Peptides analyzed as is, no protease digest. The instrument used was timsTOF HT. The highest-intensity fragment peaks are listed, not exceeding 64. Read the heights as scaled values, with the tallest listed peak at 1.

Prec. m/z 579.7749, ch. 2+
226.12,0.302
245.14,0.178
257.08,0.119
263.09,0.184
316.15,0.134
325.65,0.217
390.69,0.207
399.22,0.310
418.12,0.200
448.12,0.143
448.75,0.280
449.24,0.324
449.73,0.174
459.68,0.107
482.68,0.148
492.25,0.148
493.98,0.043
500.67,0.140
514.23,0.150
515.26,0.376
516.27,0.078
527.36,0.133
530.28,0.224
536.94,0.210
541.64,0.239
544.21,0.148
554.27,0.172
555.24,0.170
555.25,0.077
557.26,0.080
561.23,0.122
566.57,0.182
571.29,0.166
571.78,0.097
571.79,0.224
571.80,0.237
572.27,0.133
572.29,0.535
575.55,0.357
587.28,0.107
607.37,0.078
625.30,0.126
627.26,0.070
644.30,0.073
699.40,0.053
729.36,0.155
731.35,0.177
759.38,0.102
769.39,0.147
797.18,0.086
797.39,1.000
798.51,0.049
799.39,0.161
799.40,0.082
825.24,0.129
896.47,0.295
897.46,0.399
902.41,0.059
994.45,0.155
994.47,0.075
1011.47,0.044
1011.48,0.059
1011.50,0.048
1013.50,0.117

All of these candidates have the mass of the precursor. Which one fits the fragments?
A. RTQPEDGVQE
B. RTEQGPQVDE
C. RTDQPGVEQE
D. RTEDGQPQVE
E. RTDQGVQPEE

B, namely RTEQGPQVDE. The number of matched b and y ions is 1 for A, 8 for B, 1 for C, 1 for D and 1 for E.

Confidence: firm, 99%
Explained peaks: 797.39 -> b7, 572.29 -> b5, 515.26 -> b4, 896.47 -> b8, 390.69 -> b7-NH3++, 263.09 -> y2, 554.27 -> b5-H2O, 994.45 -> b9-NH3, 587.28 -> y5, 555.25 -> b5-NH3, 644.30 -> y6, 627.26 -> y6-NH3, 1011.48 -> b9